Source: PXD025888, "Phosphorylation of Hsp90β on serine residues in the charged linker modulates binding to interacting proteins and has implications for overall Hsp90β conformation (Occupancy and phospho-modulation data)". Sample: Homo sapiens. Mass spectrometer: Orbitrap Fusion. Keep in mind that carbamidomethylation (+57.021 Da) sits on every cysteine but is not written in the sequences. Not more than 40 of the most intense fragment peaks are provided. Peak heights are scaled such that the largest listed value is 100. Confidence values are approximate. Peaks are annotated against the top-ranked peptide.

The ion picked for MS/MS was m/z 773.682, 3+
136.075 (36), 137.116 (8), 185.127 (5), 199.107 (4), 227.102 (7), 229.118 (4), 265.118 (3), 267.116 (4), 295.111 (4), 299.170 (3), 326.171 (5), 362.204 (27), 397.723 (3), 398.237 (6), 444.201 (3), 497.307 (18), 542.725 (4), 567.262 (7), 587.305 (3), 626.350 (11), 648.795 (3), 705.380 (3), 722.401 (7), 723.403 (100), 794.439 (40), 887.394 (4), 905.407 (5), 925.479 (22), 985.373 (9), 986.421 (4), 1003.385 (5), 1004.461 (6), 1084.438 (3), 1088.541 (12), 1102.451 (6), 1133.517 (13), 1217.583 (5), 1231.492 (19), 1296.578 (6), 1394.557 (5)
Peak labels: 185.127: y1 | 299.170: y2 | 398.237: y3 | 497.307: y4 | 626.350: y5 | 723.403: y6 | 362.204: y6++ | 794.439: y7 | 397.723: y7++ | 925.479: y8 | 1088.541: y9 | 1217.583: y10 | 1003.385: b8 | 1102.451: b9 | 1231.492: b10 | 1394.557: b11 | 587.305: b5-H3PO4 | 905.407: b8-H3PO4 | 985.373: b8-H2O | 1084.438: b9-H2O | 542.725: b9-H2O++ | 1133.517: b10-H3PO4 | 567.262: b10-H3PO4++ | 1296.578: b11-H3PO4 | 648.795: b11-H3PO4++ | 199.107: PE-CO internal | 227.102: PE internal | 229.118: VE internal | 267.116: YM-CO internal | 295.111: YM internal | 326.171: PEV internal | 136.075: imm. Y
Peptide: K[Label:13C(6)15N(2)]AYS[Phospho]FCGTVEYMAPEVVNR[Label:13C(6)15N(4)] (prob. 98%)
Modified residues: a heavy SILAC label on K1, phosphorylation on S4 and a heavy SILAC label on R19; Calculated mass: 2318.0232 Da; Backbone bonds with an ion: 11 of 18; Measured neutral mass: 2318.024 Da; Residues whose order the peaks leave open: K1-T8